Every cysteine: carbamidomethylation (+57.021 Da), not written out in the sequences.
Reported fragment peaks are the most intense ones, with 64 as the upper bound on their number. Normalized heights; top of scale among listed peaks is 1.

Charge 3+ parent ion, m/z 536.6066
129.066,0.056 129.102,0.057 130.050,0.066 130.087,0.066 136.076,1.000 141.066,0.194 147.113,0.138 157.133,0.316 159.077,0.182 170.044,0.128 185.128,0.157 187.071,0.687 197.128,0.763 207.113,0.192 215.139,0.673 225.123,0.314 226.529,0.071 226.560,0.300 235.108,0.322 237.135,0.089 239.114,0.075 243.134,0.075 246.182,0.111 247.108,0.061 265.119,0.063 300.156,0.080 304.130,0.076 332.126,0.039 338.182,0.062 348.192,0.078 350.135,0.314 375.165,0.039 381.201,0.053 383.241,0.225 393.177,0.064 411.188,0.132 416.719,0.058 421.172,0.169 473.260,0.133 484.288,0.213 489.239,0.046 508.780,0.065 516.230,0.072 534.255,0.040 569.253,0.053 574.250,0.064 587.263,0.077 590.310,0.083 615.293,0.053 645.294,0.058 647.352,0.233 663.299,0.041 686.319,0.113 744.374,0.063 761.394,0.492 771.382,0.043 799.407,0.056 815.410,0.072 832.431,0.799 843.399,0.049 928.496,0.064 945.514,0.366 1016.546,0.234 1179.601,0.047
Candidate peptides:
  ELGEYALANYTHVK	99%
Calculated mass: 1606.7991 Da
Explained intensity: 78%
Backbone bonds with an ion: 12 of 13
Residues the ladder does not order: E1-L2
Fragment annotation:
  136.08 imm(Y)
  832.43 y7
  187.07 int. GE
  215.14 a2
  761.39 y6
  945.51 y8
  235.11 int. YA
  157.13 int. AL-CO
  225.12 b2-H2O
  350.14 int. GEY
  1016.55 y9
  647.35 y5
  383.24 y3
  484.29 y4
  207.11 int. YA-CO
  159.08 int. GE-CO
  421.17 int. GEYA
  185.13 int. AL
  147.11 y1
  473.26 y8^2
  411.19 b4-H2O
  246.18 y2
  237.14 int. HV
  590.31 y10^2
  300.16 b3
  348.19 int. YAL
  243.13 b2
  239.11 int. TH
  815.41 y7-NH3
  130.09 y1-NH3
  508.78 y9^2
  574.25 b5-H2O
  928.50 y8-NH3
  265.12 int. YT
  744.37 y6-NH3
  338.18 int. THV
  247.11 int. YT-H2O
  645.29 b6-H2O
  416.72 y7^2
  129.10 y1-H2O
  381.20 y6^2
  663.30 b6
  332.13 int. GEY-H2O

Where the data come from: Taxonomy: Fomitopsis pinicola. Protein digestion was performed with trypsin. Analysis was carried out on Orbitrap Exploris 480.